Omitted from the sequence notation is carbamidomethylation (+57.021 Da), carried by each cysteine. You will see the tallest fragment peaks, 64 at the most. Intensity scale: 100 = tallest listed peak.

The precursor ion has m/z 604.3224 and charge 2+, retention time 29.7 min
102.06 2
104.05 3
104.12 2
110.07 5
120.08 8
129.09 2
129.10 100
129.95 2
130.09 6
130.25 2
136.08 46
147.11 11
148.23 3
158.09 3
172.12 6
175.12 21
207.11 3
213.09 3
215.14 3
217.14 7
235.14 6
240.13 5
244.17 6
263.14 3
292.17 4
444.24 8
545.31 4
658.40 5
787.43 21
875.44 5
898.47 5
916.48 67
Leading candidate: YKEELEQLR
Match probability: 99%
Modified residues: none
Calculated monoisotopic mass: 1206.6245 Da
Precursor mass error: +4.8 ppm
Backbone bonds with an ion: 5 of 8
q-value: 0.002
Neutral mass: 1206.630 Da
Fragment ions: 102.06 -> E immonium | 136.08 -> Y immonium | 158.09 -> y1-17 | 175.12 -> y1 | 292.17 -> b2 | 545.31 -> y4 | 658.40 -> y5 | 787.43 -> y6 | 898.47 -> y7-18 | 916.48 -> y7

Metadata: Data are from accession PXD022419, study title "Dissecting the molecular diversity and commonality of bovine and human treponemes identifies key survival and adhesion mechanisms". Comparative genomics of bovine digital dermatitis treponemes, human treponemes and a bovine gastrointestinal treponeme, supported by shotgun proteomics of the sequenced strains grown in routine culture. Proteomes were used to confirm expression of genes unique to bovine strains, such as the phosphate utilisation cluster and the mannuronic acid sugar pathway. Conditions of this sample: material: cell pellet. The digest was prepared with trypsin. The measurements were made on Q Exactive.